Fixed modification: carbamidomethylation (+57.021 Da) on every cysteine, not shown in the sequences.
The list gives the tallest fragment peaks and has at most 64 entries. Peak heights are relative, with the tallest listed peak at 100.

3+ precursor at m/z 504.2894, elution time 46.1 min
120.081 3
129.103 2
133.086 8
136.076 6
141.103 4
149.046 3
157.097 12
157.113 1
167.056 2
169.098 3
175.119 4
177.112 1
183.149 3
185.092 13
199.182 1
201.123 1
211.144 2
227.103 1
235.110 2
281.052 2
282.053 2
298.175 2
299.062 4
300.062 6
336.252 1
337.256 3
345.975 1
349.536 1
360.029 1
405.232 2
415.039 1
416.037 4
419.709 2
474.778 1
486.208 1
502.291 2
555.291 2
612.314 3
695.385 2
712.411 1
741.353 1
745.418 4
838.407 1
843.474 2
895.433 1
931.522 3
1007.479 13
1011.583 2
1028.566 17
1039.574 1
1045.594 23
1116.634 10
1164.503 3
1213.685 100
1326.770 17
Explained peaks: F immonium 120.081, Y immonium 136.076, internal PA-CO 141.103, a_2 157.097, internal PA 169.098, y_1 175.119, internal PL-CO 183.149, b_2 185.092, internal PL 211.144, b_3 298.175, y_10^3 405.232, y_7^2 474.778, y_5 695.385, y_12^2 712.411, y_7-NH3 931.522, y_8-NH3 1028.566, y_8 1045.594, y_9 1116.634, y_10 1213.685, y_11 1326.770
Likeliest peptide: SPLPAPPRPFLYR - 99%
Mods: none; Precursor error: +0.5 ppm; Share of listed intensity explained: 72%; Bond coverage: 8 of 12; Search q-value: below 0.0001; Observed mass: 1509.846 Da; Order taken from the database: P7-R8, P9-Y12

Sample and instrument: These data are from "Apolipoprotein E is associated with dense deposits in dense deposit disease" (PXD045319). Species of origin: Homo sapiens. Experimental condition: material: laser-microdissected glomeruli (FFPE kidney biopsy). The digesting enzyme was trypsin.